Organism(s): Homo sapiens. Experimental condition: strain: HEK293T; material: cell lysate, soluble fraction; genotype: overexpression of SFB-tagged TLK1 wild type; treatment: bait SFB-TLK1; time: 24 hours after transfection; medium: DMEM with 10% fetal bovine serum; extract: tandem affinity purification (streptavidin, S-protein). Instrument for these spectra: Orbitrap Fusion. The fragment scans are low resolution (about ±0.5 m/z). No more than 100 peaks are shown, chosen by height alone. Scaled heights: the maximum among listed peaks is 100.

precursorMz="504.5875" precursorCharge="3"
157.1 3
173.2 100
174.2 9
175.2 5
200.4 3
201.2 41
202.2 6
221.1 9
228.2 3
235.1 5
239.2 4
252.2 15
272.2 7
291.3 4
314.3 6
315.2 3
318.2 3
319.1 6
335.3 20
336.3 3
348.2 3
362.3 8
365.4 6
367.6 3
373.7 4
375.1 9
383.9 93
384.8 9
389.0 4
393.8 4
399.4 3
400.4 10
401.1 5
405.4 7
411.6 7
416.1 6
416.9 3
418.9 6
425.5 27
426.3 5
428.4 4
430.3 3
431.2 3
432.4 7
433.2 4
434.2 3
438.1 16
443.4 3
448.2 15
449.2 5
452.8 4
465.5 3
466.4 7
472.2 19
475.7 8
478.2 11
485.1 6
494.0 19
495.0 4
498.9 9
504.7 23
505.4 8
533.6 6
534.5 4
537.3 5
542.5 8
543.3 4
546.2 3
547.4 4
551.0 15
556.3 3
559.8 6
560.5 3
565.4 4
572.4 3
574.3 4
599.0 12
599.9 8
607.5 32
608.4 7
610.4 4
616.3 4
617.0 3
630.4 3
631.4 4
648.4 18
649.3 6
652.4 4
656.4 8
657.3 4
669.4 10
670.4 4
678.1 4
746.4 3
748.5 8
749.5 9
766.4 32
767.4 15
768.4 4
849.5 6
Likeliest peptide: SLLNHT(ph)PPSGRPR
How sure: 99%
Modifications: phosphorylation on T6
Elemental formula: C61H103N22O21P
Calculated mass: 1510.7406 Da
Intensity explained: 54%
Bond coverage: 6 of 12
Species: Homo sapiens
Observed mass: 1510.741 Da
Order not shown by the fragments: S1-L2, N4-H5, P8-R11, P12-R13
Peak labels: 173.2 a(2), 383.9 y(7)^2, 201.2 b(2), 766.4 y(7), 607.5 y(11)-98^2, 425.5 y(8)-98^2, 335.3 y(6)^2, 494.0 b(10)-98^2 or y(9)-98^2, 472.2 precursor-98^3, 648.4 b(6)-98, 438.1 y(11)^3, 551.0 y(10)-98^2, 767.4 y(7) M+1, 400.4 y(10)^3 or a(4), 669.4 y(6) or b(12)^2, 498.9 precursor-18^3, 749.5 y(7)-17, 272.2 y(2), 314.3 b(3), 649.3 b(6)-98 M+1, 565.4 b(5), 746.4 b(6)